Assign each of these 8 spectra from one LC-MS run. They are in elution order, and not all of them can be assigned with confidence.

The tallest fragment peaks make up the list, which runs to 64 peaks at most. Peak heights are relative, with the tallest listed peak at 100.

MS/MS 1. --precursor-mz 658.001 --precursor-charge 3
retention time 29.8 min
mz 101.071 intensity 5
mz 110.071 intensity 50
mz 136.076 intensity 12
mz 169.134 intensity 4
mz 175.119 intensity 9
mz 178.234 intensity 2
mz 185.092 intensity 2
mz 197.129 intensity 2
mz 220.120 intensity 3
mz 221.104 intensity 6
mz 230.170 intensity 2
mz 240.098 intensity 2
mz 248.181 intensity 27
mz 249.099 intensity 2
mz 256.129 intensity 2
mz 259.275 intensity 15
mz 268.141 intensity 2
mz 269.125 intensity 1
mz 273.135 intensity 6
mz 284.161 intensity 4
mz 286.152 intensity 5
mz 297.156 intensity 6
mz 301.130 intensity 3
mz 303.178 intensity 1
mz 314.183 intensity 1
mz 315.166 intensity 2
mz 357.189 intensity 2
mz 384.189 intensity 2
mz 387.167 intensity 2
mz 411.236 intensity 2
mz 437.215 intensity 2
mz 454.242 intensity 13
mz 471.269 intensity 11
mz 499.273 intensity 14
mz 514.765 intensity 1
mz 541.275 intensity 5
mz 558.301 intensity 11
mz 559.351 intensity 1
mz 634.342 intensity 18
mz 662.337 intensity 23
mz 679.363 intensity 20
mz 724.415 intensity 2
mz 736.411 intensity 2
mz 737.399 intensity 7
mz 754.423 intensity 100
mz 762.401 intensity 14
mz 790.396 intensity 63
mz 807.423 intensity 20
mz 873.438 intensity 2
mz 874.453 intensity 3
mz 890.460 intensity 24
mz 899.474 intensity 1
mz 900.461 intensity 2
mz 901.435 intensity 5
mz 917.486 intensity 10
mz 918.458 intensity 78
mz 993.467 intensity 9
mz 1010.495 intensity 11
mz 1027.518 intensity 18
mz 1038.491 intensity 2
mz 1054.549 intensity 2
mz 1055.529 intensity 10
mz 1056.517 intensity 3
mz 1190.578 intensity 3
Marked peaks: nothing assigned
Likeliest peptide: unknown

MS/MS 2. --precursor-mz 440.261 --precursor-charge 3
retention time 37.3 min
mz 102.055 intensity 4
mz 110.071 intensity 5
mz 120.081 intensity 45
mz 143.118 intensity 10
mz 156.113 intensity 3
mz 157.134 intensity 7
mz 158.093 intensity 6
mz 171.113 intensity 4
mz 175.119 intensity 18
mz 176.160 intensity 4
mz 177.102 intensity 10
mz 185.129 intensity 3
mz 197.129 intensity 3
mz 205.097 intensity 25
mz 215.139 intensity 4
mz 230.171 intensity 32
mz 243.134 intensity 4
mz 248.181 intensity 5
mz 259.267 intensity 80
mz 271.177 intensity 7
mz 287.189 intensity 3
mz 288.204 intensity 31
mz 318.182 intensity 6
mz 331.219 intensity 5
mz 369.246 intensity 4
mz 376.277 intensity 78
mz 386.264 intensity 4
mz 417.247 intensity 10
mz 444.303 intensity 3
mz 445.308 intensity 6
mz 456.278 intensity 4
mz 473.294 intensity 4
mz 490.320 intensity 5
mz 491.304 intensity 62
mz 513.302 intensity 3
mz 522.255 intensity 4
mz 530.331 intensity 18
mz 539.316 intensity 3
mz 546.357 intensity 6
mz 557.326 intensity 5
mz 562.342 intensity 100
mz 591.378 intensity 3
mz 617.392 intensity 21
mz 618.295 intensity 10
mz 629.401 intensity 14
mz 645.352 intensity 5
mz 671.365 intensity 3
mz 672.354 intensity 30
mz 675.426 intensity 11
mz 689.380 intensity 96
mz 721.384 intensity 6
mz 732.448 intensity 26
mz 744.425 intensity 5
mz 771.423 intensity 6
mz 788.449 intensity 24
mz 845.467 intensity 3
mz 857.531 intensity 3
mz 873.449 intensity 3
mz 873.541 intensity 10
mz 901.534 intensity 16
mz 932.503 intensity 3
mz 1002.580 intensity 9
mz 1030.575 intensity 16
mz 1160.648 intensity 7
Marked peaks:
175.119: y1 +R
288.204: y2 +I
417.247: y3 +E
530.331: y4 +L
629.401: y5 +V
744.425: y6 +D
845.467: y7 +T
932.503: y8 +S
689.380: b4
788.449: b5 +V
901.534: b6 +L
1030.575: b7 +E
158.093: y1-NH3
271.177: y2-NH3
513.302: y4-NH3
456.278: b2-NH3
557.326: b3-NH3
671.365: b4-H2O
672.354: b4-NH3
771.423: b5-NH3
445.308: a2
546.357: a3
873.541: a6
1002.580: a7
102.055: E immonium
230.171: whole tag
Likeliest peptide: [TMT6plex]-RSTDVLEIR via the M+1 peak [confident, 99%]
Elemental formula: C53[13C]4H101N16[15N]O18; Bonds covered: 8 of 8; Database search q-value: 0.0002; Residues the ladder does not order: none

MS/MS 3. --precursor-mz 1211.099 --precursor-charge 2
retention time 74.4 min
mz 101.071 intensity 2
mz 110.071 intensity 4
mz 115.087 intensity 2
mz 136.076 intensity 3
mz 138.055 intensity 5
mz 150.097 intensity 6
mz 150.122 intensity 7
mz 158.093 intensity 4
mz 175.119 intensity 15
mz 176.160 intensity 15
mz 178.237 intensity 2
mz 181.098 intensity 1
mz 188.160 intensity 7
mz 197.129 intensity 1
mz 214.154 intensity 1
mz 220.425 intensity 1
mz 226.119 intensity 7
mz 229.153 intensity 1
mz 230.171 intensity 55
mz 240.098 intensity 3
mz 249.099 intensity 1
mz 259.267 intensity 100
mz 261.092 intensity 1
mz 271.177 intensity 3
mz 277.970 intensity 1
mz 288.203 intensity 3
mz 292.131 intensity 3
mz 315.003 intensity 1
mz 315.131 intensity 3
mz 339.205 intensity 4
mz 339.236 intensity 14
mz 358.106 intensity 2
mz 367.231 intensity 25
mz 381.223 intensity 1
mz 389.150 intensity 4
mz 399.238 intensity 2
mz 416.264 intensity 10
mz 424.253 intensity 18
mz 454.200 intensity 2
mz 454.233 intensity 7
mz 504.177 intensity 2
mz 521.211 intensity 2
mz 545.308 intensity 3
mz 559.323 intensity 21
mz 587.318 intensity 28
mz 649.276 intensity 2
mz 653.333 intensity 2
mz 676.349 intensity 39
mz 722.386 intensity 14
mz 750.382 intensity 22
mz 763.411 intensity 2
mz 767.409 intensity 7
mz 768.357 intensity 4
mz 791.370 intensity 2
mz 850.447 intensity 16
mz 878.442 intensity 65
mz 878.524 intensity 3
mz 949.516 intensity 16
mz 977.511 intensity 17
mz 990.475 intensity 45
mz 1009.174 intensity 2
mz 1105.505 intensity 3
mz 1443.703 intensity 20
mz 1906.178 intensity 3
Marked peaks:
175.119: y1 +R
288.203: y2 +L
416.264: y3 +Q
545.308: y4 +E
676.349: y5 +M
791.370: y6 +D
990.475: y8 +AQ
1105.505: y9 +D
1443.703: y12 +PQL
367.231: b1 +[TMT6plex]-H
424.253: b2 +G
587.318: b3 +Y
750.382: b4 +Y
878.442: b5 +Q
977.511: b6 +V
158.093: y1-NH3
271.177: y2-NH3
399.238: y3-NH3
339.236: a1
559.323: a3
722.386: a4
850.447: a5
949.516: a6
197.129: VP internal
226.119: PQ internal
261.092: ME internal
292.131: YQ internal
315.131: DAQ internal
339.205: PQL internal
389.150: MEQ internal
454.233: PQLD internal
504.177: QDME internal
653.333: PQLDAQ internal
101.071: Q immonium
110.071: H immonium
136.076: Y immonium
230.171: whole tag
Likeliest peptide: [TMT6plex]-HGYYQVPQLDAQDMEQLR via the M+1 peak [confident, 99%]
Elemental formula: C103[13C]4H163N28[15N]O33S; Bonds covered: 14 of 17; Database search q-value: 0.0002; Residues the ladder does not order: P7-L9, A11-Q12

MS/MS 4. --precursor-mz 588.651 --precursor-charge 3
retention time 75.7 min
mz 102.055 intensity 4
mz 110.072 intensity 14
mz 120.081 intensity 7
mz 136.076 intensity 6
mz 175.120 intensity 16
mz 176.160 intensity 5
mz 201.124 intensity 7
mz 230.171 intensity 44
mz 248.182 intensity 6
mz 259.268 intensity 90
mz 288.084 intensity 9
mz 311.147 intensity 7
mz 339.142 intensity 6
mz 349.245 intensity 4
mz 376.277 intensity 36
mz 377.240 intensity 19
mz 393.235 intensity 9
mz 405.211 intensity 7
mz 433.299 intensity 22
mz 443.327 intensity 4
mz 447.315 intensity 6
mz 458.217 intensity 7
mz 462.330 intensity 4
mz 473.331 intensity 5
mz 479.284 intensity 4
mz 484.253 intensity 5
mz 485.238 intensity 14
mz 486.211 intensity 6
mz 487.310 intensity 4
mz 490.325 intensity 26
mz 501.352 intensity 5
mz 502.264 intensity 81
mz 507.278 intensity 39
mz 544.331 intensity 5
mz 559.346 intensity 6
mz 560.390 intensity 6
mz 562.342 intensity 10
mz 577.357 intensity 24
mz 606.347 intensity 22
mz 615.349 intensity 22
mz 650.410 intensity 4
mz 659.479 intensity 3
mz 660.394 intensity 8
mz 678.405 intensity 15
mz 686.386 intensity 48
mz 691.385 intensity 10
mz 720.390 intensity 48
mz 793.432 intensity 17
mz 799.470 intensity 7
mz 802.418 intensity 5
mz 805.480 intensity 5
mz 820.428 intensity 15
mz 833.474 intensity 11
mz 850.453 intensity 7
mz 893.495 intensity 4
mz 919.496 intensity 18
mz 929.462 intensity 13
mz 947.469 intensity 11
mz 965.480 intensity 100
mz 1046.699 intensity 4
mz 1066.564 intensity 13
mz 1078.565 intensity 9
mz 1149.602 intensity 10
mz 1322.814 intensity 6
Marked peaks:
175.120: y1 +R
405.211: y3 +TE
502.264: y4 +P
615.349: y5 +I
686.386: y6 +A
799.470: y7 +I
377.240: b1 +[TMT6plex]-F
490.325: b2 +I
577.357: b3 +S
678.405: b4 +T
793.432: b5 +N[Deamidated]
850.453: b6 +G
965.480: b7 +D
1078.565: b8 +I
1149.602: b9 +A
484.253: y4-H2O
485.238: y4-NH3
559.346: b3-H2O
660.394: b4-H2O
947.469: b7-H2O
349.245: a1
462.330: a2
650.410: a4
201.124: IS internal
288.084: N[Deamidated]GD internal
102.055: E immonium
120.081: F immonium
230.171: whole tag
Likeliest peptide: [TMT6plex]-FISTN[Deamidated]GDIAIPTER [confident, 99%]
Elemental formula: C75[13C]4H127N18[15N]O26; Bonds covered: 12 of 13; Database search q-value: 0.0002; Residues the ladder does not order: T12-E13

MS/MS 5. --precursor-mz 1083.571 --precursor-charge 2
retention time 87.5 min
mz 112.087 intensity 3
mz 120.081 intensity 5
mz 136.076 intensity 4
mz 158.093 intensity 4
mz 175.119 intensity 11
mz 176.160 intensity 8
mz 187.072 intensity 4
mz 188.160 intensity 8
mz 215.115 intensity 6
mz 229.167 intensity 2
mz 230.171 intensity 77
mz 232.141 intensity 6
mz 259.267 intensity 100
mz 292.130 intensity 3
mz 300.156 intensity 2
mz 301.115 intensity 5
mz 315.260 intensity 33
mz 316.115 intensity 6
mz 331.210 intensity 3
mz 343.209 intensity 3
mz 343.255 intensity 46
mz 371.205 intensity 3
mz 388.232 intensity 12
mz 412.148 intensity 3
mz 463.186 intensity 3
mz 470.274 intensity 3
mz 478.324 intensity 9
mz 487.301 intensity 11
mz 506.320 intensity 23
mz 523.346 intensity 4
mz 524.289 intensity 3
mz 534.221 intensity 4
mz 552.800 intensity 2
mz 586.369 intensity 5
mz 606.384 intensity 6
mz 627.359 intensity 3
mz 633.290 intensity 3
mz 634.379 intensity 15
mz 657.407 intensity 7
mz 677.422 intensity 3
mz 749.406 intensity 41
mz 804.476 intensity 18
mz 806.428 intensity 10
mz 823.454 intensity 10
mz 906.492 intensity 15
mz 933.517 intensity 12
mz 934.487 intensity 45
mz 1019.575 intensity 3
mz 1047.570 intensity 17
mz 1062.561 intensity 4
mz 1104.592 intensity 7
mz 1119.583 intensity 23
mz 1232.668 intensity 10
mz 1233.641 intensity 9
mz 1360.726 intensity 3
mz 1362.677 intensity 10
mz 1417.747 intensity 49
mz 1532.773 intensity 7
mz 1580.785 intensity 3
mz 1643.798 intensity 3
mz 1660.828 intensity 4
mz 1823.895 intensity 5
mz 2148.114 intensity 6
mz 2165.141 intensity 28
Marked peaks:
175.119: y1 +R
232.141: y2 +G
331.210: y3 +V
388.232: y4 +G
487.301: y5 +V
586.369: y6 +V
657.407: y7 +A
804.476: y8 +F
933.517: y9 +E
1062.561: y10 +E
1119.583: y11 +G
1232.668: y12 +I
1360.726: y13 +Q
1417.747: y14 +G
1532.773: y15 +N[Deamidated]
1660.828: y16 +Q
1823.895: y17 +Y
343.255: b1 +[TMT6plex]-L
506.320: b2 +Y
634.379: b3 +Q
749.406: b4 +N[Deamidated]
806.428: b5 +G
934.487: b6 +Q
1047.570: b7 +I
1104.592: b8 +G
1233.641: b9 +E
1362.677: b10 +E
1580.785: b12 +FA
158.093: y1-NH3
215.115: y2-NH3
371.205: y4-NH3
470.274: y5-NH3
1643.798: y16-NH3
315.260: a1
478.324: a2
606.384: a3
906.492: a6
1019.575: a7
187.072: GE internal
292.130: YQ internal
300.156: IGE internal
301.115: QN[Deamidated]G internal
316.115: GEE internal
463.186: GEEF internal
112.087: R-NH3 immonium
120.081: F immonium
136.076: Y immonium
230.171: whole tag
Likeliest peptide: [TMT6plex]-LYQN[Deamidated]GQIGEEFAVVGVGR [confident, 99%]
Elemental formula: C94[13C]4H153N24[15N]O30; Bonds covered: 17 of 17; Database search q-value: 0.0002; Residues the ladder does not order: none

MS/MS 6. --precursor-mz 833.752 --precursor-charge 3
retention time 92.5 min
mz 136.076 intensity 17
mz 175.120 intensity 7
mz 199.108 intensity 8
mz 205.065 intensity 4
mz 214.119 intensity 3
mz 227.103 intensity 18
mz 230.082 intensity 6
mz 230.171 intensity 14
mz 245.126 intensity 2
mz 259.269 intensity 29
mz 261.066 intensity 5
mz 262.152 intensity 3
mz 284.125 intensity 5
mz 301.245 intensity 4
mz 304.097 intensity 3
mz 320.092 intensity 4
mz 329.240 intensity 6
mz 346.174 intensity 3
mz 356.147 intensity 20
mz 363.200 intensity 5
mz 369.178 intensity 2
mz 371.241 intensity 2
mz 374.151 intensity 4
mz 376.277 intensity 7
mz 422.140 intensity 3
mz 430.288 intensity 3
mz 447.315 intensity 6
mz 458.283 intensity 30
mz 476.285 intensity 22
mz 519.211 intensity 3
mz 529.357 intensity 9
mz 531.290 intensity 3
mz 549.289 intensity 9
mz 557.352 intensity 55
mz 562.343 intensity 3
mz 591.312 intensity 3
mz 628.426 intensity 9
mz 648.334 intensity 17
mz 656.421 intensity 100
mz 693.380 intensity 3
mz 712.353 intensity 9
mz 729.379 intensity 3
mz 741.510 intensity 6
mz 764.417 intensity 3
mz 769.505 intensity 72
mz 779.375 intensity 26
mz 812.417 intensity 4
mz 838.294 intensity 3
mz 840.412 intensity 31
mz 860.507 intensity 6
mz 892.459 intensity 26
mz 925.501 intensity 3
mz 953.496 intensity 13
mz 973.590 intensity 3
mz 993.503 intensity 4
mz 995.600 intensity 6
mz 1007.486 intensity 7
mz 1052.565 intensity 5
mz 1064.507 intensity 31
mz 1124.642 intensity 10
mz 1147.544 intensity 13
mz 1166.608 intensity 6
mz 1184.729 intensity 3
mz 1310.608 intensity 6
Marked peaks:
175.120: y1 +R
262.152: y2 +S
363.200: y3 +T
476.285: y4 +I
591.312: y5 +D
648.334: y6 +G
779.375: y7 +M
892.459: y8 +I
1007.486: y9 +D
1064.507: y10 +G
329.240: b1 +[TMT6plex]-V
458.283: b2 +E
557.352: b3 +V
656.421: b4 +V
769.505: b5 +I
995.600: b7 +PE
1124.642: b8 +E
245.126: y2-NH3
346.174: y3-NH3
1147.544: y11-CH4SO
1310.608: y12-CH4SO
301.245: a1
430.288: a2
529.357: a3
628.426: a4
741.510: a5
199.108: PE-CO internal
205.065: M[Oxidation]G internal
227.103: PE internal
304.097: MGD internal
320.092: M[Oxidation]GD internal
356.147: PEE internal
519.211: PEEY internal
136.076: Y immonium
230.171: whole tag
Likeliest peptide: [TMT6plex]-VEVVIPEEYM[Oxidation]GDIMGDITSR via the M+1 peak [confident, 99%]
Elemental formula: C105[13C]4H177N24[15N]O37S2; Bonds covered: 17 of 19; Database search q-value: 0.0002; Residues the ladder does not order: P6-E7, Y9-M10

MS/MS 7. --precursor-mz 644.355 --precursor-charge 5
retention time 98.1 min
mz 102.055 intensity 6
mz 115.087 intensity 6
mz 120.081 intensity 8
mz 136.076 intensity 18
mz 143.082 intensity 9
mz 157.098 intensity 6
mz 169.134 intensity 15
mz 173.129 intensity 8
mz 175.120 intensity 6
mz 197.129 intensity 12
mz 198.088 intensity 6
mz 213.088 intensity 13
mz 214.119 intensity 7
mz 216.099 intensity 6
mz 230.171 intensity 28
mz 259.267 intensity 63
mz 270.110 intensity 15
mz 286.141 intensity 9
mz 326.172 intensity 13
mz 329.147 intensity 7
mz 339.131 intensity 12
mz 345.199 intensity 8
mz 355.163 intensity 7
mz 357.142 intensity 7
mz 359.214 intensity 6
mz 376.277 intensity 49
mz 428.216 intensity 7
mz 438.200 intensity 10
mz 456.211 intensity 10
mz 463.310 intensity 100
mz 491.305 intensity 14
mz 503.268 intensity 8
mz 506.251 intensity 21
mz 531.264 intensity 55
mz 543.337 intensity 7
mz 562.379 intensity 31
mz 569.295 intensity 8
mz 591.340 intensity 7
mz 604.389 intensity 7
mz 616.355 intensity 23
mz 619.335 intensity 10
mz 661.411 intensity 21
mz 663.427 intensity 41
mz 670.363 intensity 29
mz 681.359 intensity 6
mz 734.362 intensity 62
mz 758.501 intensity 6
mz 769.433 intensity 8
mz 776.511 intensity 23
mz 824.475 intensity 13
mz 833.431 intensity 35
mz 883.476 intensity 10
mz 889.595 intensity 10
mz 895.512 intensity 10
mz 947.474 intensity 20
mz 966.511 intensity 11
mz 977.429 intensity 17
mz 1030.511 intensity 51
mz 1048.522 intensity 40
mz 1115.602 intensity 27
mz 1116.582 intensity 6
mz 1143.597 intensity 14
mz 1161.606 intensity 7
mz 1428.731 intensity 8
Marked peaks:
376.277: y1 +K[TMT6plex]
463.310: y2 +S
562.379: y3 +V
663.427: y4 +T
776.511: y5 +L
889.595: y6 +I
359.214: b1 +[TMT6plex]-E
506.251: b2 +M[Oxidation]
619.335: b3 +I
734.362: b4 +D
833.431: b5 +V
947.474: b6 +N
1048.522: b7 +T
1161.606: b8 +I
758.501: y5-H2O
670.363: b4-CH4SO
769.433: b5-CH4SO
883.476: b6-CH4SO
1030.511: b7-H2O
1143.597: b8-H2O
1428.731: b11-H2O
591.340: a3
169.134: PV-CO internal
197.129: PV internal
198.088: NT-H2O internal
213.088: DP internal
214.119: VN internal
216.099: NT internal
270.110: GDP internal
286.141: IGD internal
326.172: PVE internal
329.147: DVN internal
357.142: PDGS internal
456.211: PDGSV internal
569.295: PDGSVI internal
102.055: E immonium
230.171: whole tag
Likeliest peptide: [TMT6plex]-EM[Oxidation]IDVNTIIGDPVETPDGSVILTVSK[TMT6plex] via the M+1 peak [confident, 99%]
Elemental formula: C135[13C]8H240N30[15N]2O48S; Bonds covered: 14 of 25; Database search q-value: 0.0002; Residues the ladder does not order: I9-V20

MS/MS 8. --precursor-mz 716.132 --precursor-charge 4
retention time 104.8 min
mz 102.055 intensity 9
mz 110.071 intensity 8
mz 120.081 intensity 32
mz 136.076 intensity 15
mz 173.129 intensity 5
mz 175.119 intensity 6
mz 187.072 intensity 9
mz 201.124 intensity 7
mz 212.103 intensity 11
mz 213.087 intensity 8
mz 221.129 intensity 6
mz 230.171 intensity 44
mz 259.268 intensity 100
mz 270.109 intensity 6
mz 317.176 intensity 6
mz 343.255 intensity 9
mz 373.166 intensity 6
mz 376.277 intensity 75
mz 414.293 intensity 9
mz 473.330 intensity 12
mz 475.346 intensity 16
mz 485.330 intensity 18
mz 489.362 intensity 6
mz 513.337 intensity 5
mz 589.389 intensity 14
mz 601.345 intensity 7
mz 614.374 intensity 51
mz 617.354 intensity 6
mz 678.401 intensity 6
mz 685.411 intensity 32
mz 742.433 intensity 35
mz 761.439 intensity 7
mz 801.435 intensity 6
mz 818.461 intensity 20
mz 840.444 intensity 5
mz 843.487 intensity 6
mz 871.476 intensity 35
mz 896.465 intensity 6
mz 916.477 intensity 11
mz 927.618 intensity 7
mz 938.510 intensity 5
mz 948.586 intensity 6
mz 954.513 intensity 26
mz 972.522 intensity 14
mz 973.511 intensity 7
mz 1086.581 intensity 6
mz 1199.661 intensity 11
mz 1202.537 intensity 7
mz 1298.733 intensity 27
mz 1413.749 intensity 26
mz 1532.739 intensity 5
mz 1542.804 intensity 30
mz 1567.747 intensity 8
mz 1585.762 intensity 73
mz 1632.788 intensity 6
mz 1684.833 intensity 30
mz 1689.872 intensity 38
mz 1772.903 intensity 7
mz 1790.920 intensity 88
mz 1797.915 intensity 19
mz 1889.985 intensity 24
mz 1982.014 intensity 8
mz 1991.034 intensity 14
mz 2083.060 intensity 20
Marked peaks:
376.277: y1 +K[TMT6plex]
475.346: y2 +V
589.389: y3 +N
840.444: y6 +GGD[Cation:Na]
1086.581: y8 +FV
1199.661: y9 +L
1298.733: y10 +V
1413.749: y11 +D
1542.804: y12 +E
1689.872: y13 +F
1790.920: y14 +T
1889.985: y15 +V
1991.034: y16 +T
343.255: b1 +[TMT6plex]-L
414.293: b2 +A
485.330: b3 +A
614.374: b4 +E
685.411: b5 +A
742.433: b6 +G
871.476: b7 +E
972.522: b8 +T
1772.903: y14-H2O
954.513: b8-H2O
173.129: TV-CO internal
187.072: GE internal
201.124: TV internal
102.055: E immonium
120.081: F immonium
230.171: whole tag
Likeliest peptide: [TMT6plex]-LAAEAGETVTFEDVLFVGGDNVK[TMT6plex] with a sodium ion in place of a proton (+21.982 Da); the site is not settled [probable, 90%]

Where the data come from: Source organism: Bacillus subtilis PY79. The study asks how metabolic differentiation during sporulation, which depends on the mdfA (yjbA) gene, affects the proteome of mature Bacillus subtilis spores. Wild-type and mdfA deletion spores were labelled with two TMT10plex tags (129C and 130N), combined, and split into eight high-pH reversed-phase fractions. Sample conditions: strain: PY79; material: mature spores; extract: high pH reversed-phase peptide fraction; fraction: 3. The digesting enzyme was trypsin. Instrument for these spectra: Orbitrap Fusion.